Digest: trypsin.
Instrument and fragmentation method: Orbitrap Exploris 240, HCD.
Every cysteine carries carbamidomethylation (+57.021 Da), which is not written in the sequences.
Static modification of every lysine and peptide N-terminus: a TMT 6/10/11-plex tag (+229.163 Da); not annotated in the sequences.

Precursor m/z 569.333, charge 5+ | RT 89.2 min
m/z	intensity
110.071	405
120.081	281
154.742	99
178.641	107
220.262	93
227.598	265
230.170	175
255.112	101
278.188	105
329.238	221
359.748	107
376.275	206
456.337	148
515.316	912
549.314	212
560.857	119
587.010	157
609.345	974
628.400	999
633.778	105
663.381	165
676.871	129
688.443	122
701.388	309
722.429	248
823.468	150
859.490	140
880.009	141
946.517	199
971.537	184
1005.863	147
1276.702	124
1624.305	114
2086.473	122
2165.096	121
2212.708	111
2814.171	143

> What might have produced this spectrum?
VWLIDDILDKINSHLPSHIR
ID confidence: confident

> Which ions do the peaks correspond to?
110.071 [immonium H] | 230.170 [intact tag] | 329.238 [b1] | 515.316 [b2] | 549.314 [y12^3+] | 587.010 [y13^3+] | 609.345 [y5] | 628.400 [b3] | 701.388 [y16^3+] | 722.429 [y6] | 823.468 [y12^2+] | 859.490 [y7] | 880.009 [y13^2+] | 946.517 [y8] | 971.537 [b6]

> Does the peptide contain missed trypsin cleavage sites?
1 skipped, after K10.

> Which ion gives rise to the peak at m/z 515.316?
The peak at m/z 515.316 is b2: the first 2 residues (VW), charge 1+.